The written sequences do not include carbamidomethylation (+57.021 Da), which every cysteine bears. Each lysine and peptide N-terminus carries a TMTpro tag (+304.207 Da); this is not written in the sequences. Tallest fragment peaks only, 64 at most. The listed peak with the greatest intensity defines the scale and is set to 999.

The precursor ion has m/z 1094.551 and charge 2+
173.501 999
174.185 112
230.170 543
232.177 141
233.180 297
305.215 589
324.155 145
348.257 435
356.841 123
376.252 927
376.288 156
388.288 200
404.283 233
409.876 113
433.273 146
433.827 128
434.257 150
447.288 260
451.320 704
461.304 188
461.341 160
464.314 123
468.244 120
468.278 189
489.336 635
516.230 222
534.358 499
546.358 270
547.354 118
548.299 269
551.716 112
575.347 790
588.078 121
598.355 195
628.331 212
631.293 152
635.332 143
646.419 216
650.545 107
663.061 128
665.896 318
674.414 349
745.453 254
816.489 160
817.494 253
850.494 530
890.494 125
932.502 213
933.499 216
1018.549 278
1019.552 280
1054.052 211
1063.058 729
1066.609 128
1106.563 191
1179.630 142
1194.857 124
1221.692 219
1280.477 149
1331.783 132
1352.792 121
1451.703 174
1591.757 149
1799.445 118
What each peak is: [(305.22, "cleaved tag"), (348.26, "a1"), (376.25, "b1"), (451.32, "y1"), (461.34, "a2"), (489.34, "b2"), (534.36, "y2-CH4SO"), (546.36, "b3"), (598.36, "y2"), (646.42, "a4"), (674.41, "b4"), (745.45, "b5"), (816.49, "b6"), (932.50, "y6-CH4SO"), (933.50, "y6-CH4SO 13C"), (1018.55, "b8"), (1019.55, "b8 13C"), (1106.56, "y8-CH4SO")]
Candidate: ALGQAASDSSGPEDM[+15.9949]K (99%)
Molecular formula: C78[13C]14H152N20[15N]4O34S; Calculated mass: 2187.0975 Da; Bond coverage: 9 of 15; Taxon: Rattus norvegicus; Observed mass: 2187.087 Da

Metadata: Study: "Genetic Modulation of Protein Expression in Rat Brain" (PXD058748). Organism: Rattus norvegicus. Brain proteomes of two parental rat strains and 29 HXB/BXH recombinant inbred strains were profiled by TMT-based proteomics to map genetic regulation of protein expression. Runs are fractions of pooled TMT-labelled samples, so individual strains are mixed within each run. The sample: material: whole brain. The proteins underwent trypsin digestion. The instrument was Orbitrap Fusion, and the fragmentation method was HCD.